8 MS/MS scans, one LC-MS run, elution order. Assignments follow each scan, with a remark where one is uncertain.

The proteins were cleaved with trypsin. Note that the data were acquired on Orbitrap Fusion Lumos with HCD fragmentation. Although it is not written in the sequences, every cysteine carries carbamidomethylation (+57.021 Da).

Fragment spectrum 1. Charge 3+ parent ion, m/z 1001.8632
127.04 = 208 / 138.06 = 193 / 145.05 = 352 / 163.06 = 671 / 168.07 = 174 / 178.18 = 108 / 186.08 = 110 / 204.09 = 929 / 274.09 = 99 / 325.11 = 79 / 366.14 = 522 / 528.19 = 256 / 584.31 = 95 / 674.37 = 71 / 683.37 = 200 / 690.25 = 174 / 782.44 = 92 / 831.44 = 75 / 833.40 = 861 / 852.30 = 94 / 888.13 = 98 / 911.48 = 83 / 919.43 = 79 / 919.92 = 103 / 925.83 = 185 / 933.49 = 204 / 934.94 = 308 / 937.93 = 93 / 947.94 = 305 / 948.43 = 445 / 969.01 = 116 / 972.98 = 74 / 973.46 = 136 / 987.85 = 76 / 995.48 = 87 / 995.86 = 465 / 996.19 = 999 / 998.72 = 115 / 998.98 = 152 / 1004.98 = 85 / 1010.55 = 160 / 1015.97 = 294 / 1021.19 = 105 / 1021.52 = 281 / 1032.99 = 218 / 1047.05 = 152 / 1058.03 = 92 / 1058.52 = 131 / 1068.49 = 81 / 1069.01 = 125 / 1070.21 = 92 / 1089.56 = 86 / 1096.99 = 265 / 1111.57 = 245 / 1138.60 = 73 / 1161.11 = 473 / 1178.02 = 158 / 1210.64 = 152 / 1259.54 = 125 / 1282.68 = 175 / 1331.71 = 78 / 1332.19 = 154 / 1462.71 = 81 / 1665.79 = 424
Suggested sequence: EVINQVVEVGAPVTHKGDESGLAPTTEVK - strong, 90%
Explained intensity: 28%; Backbone bonds with an ion: 10 of 28; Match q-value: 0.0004
Identified fragments: 674.37 y6+, 933.49 y18++, 969.01 y19++, 1047.05 y21++, 1111.57 y22++, 1161.11 y23++, 1210.64 y24++, 888.13 y26+++, 925.83 y27+++, 584.31 b5+, 683.37 b6+, 782.44 b7+, 911.48 b8+, 1010.55 b9+, 1138.60 b11+, 995.86 precursor-H2O+++, 996.19 precursor-NH3+++

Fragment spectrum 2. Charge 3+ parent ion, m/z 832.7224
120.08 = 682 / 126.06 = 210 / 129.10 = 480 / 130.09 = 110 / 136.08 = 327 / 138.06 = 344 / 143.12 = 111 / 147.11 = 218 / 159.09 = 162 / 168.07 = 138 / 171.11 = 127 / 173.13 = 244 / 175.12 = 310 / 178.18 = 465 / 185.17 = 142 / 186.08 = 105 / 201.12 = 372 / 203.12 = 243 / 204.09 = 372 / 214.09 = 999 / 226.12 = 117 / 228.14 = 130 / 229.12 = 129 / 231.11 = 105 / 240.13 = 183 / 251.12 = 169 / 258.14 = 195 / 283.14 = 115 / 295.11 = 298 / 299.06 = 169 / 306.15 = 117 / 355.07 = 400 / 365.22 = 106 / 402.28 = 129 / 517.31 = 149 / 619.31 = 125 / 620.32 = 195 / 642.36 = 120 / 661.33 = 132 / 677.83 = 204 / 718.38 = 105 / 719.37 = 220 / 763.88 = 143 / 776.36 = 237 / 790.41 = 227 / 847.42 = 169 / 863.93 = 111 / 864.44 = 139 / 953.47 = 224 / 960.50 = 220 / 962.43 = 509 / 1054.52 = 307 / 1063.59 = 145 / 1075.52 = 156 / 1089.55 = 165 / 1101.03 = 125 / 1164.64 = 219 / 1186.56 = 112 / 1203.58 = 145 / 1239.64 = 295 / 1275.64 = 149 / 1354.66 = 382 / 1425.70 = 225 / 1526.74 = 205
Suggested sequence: FM(ox)LDDMSITAN(deam)GKTYASDDVKR selected as M+1 - strong, 90%
Explained intensity: 35%; Backbone bonds with an ion: 13 of 21
Identified fragments: 175.12 y1+, 402.28 y3+, 517.31 y4+, 719.37 y6+, 790.41 y7+, 953.47 y8+, 1054.52 y9+, 1239.64 y11+, 620.32 y11++, 1354.66 y12+, 677.83 y12++, 1425.70 y13+, 1526.74 y14+, 763.88 y14++, 863.93 y16++, 1101.03 y20++, 295.11 b2+, 231.11 b2-CH4SO+, 120.08 imm F, 136.08 imm Y, 864.44 y16++ M+1

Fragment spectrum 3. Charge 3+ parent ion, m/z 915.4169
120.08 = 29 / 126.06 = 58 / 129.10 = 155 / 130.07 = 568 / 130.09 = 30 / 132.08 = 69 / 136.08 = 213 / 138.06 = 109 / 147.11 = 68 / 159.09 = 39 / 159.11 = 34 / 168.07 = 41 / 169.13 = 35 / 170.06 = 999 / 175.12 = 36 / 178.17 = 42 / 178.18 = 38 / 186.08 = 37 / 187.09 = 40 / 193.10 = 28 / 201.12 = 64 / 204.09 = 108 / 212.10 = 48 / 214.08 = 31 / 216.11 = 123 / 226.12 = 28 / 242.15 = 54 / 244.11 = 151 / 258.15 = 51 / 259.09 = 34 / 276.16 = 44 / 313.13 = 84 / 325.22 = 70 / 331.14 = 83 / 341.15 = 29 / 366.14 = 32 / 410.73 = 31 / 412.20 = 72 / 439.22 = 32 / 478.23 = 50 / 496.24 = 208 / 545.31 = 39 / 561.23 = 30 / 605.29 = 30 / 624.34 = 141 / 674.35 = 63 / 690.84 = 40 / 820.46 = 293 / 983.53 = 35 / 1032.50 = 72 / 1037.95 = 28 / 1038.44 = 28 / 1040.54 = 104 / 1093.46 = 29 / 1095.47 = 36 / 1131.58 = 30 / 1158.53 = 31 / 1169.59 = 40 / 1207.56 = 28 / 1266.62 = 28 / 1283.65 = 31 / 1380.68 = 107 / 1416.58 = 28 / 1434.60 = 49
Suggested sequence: GWSVLQADKYYPNEGYPVKGYEK, carrying an iron(III) ion in place of three protons (+52.911 Da) at an undetermined site - strong, 90%
Identified fragments: 147.11 y1+, 276.16 y2+, 439.22 y3+, 496.24 y4+, 624.34 y5+, 820.46 y7+, 410.73 y7++, 983.53 y8+, 1040.54 y9+, 1169.59 y10+, 1380.68 y12+, 690.84 y12++, 1207.56 y20++, 244.11 b2+, 331.14 b3+, 129.10 y1-H2O+, 130.09 y1-NH3+, 258.15 y2-H2O+, 478.23 y4-H2O+, 313.13 b3-H2O+, 412.20 b4-H2O+, 216.11 a2+, 212.10 int(PN), 242.15 int(LQ), 325.22 int(PVK), 341.15 int(PNE), 545.31 int(PVKGY), 561.23 int(PNEGY), 674.35 int(PVKGYE), 136.08 imm Y, 159.09 imm W

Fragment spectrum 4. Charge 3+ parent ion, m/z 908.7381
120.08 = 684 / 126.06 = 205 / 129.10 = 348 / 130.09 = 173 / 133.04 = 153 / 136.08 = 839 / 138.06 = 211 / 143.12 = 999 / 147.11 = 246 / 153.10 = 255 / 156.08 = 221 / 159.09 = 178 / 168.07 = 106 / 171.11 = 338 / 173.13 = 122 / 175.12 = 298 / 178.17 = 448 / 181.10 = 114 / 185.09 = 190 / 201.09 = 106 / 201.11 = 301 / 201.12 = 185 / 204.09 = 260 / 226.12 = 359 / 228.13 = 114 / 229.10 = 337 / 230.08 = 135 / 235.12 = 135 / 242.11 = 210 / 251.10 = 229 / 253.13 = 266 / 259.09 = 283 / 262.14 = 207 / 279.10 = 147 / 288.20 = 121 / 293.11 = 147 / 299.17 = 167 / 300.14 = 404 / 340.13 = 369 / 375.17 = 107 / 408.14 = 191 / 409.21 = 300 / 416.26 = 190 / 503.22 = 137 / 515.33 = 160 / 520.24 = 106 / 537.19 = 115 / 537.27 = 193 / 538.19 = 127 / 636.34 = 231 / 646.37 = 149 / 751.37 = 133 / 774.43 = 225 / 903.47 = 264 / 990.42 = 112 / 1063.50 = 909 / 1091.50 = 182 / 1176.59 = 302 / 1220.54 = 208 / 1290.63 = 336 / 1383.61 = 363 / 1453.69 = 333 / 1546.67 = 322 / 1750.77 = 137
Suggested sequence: GLQPMAFNDGFYYED(-h2o)KDDVQFDK - weak, 45% or GLQPMAFNDGFYYEDKD(-h2o)DVQFDK - weak, 45%
Identified fragments for the first candidate: 147.11 y1+, 262.14 y2+, 409.21 y3+, 537.27 y4+, 636.34 y5+, 751.37 y6+, 1091.50 y9+, 1220.54 y10+, 1383.61 y11+, 1546.67 y12+, 1750.77 y14+, 990.42 y16++, 171.11 b2+, 299.17 b3+, 129.10 y1-H2O+, 130.09 y1-NH3+, 520.24 y4-NH3+, 153.10 b2-H2O+, 143.12 a2+, 300.14 int(PMA), 120.08 imm F, 136.08 imm Y

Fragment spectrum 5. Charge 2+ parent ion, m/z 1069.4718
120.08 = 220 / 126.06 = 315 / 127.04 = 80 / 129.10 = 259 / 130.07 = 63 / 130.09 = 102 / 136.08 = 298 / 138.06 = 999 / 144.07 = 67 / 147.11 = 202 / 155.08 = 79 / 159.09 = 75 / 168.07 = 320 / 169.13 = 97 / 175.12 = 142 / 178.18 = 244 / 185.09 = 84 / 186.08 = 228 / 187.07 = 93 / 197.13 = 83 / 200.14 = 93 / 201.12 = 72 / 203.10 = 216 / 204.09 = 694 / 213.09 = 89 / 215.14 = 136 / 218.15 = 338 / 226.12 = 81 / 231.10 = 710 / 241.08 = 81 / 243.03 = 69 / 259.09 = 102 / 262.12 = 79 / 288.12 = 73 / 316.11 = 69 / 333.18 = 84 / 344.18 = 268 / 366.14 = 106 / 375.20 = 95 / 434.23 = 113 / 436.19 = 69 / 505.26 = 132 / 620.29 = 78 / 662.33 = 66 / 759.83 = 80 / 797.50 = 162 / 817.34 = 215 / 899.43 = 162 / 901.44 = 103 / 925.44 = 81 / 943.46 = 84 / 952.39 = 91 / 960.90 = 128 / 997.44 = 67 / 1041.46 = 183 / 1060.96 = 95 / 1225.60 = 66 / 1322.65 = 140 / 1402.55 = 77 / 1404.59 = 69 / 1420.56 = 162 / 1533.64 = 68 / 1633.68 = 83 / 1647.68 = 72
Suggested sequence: TEIFNIGLDEYANDATDAK plus a calcium ion in place of two protons (+37.947 Da), site not determined - strong, 90%
Identified fragments: 147.11 y1+, 218.15 y2+, 333.18 y3+, 434.23 y4+, 505.26 y5+, 620.29 y6+, 1420.56 y13+, 1533.64 y14+, 1647.68 y15+, 231.10 b2+, 344.18 b3+, 1041.46 b9+, 1404.59 b12+, 1633.68 b14+, 129.10 y1-H2O+, 130.09 y1-NH3+, 200.14 y2-H2O+, 201.12 y2-NH3+, 1402.55 y13-H2O+, 213.09 b2-H2O+, 203.10 a2+, 1060.96 precursor-NH3++, 288.12 int(DAT), 375.20 int(IFN), 120.08 imm F, 136.08 imm Y

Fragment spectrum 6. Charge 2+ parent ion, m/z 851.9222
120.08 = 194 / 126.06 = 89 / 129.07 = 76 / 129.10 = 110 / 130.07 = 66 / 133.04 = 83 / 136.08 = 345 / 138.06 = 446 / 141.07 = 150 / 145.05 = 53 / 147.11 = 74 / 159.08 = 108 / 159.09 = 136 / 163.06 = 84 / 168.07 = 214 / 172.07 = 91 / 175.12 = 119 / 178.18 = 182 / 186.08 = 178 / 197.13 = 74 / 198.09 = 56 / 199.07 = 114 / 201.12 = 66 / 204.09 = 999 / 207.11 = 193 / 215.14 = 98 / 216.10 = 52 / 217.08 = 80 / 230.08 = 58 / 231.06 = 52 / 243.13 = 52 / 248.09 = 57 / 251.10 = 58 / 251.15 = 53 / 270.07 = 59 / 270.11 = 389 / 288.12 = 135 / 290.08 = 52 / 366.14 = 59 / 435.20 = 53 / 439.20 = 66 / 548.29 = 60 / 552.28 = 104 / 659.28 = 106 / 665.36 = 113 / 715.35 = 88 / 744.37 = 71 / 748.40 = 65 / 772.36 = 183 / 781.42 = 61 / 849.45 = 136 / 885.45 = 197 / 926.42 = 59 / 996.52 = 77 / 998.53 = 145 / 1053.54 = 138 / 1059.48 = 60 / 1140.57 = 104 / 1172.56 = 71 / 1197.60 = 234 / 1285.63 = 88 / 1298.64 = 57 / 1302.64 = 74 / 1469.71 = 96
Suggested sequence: ASELGYSDVHLLLGND - very strong, 99%
Explained intensity: 20%; Backbone bonds with an ion: 7 of 15; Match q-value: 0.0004
Identified fragments: 248.09 y2+, 781.42 y7+, 1302.64 y12+, 159.08 b2+, 288.12 b3+, 1059.48 b10+, 1172.56 b11+, 230.08 y2-H2O+, 231.06 y2-NH3+, 141.07 b2-H2O+, 270.11 b3-H2O+, 439.20 int(SDVH), 136.08 imm Y

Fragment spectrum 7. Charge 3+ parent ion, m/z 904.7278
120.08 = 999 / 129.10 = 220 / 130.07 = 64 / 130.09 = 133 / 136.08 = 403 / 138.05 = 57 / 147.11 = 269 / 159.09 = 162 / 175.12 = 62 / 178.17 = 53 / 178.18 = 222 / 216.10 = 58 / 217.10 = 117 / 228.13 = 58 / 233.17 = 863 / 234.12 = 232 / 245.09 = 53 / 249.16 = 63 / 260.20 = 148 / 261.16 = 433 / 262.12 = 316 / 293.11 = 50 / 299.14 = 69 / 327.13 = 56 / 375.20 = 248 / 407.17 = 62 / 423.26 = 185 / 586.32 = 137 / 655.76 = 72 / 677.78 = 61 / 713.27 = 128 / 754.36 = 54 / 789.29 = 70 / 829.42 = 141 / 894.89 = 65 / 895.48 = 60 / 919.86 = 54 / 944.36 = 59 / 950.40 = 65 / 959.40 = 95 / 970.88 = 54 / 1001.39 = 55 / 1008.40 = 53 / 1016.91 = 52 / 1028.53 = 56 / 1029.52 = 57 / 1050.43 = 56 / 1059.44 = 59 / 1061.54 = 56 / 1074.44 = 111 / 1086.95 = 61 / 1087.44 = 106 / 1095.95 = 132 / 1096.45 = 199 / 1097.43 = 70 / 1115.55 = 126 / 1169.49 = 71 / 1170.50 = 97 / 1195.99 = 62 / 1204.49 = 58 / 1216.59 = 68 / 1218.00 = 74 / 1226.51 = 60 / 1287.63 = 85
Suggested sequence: IFNFGTDEYANDATSAQGWYYLK with a calcium ion in place of two protons (+37.947 Da) (unlocalised) - strong, 90%
Identified fragments: 147.11 y1+, 260.20 y2+, 423.26 y3+, 586.32 y4+, 829.42 y6+, 1028.53 y8+, 1115.55 y9+, 1216.59 y10+, 1287.63 y11+, 959.40 y16++, 1016.91 y17++, 1095.95 y19++, 1169.49 y20++, 1226.51 y21++, 261.16 b2+, 375.20 b3+, 129.10 y1-H2O+, 130.09 y1-NH3+, 950.40 y16-H2O++, 1008.40 y17-NH3++, 1086.95 y19-H2O++, 1087.44 y19-NH3++, 1218.00 y21-NH3++, 233.17 a2+, 234.12 int(FN-CO), 262.12 int(FN), 299.14 int(YY-CO), 327.13 int(YY), 407.17 int(GWY), 120.08 imm F, 136.08 imm Y, 159.09 imm W, 1029.52 y8+ M+1, 1096.45 y19++ M+1

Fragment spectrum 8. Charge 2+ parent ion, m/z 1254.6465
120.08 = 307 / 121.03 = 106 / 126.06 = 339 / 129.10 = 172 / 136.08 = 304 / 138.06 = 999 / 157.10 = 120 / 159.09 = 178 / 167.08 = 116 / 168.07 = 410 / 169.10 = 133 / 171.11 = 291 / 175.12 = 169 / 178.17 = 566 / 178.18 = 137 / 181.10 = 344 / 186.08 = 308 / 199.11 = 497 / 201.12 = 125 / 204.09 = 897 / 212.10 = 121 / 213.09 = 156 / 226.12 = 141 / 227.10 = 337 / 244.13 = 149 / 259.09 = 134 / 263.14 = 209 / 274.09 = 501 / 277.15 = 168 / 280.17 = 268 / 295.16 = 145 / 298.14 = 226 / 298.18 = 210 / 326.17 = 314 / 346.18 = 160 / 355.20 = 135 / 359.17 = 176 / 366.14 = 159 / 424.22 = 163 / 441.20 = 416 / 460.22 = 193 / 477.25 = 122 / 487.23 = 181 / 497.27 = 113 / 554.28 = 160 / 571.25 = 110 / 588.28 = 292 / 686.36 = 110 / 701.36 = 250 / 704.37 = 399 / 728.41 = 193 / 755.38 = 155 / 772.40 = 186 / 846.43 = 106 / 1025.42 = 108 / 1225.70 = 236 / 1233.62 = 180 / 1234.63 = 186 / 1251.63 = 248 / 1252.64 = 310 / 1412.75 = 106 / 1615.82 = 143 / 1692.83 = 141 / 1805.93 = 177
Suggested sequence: TPFNQLASTKYPEVDLPTVGSML - strong, 90%
Explained intensity: 45%; Backbone bonds with an ion: 10 of 22; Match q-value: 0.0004
Identified fragments: 263.14 y2+, 704.37 y7+, 199.11 b2+, 346.18 b3+, 460.22 b4+, 588.28 b5+, 701.36 b6+, 772.40 b7+, 1251.63 b11+, 846.43 b15++, 686.36 y7-H2O+, 181.10 b2-H2O+, 571.25 b5-NH3+, 1233.62 b11-H2O+, 1234.63 b11-NH3+, 171.11 a2+, 226.12 int(VGS-H2O), 244.13 int(VGS), 280.17 int(PTV-H2O), 298.18 int(PTV), 326.17 int(PEV), 355.20 int(PTVG), 359.17 int(PFN), 441.20 int(PEVD), 487.23 int(PFNQ), 554.28 int(PEVDL), 120.08 imm F, 136.08 imm Y, 1252.64 b11+ M+1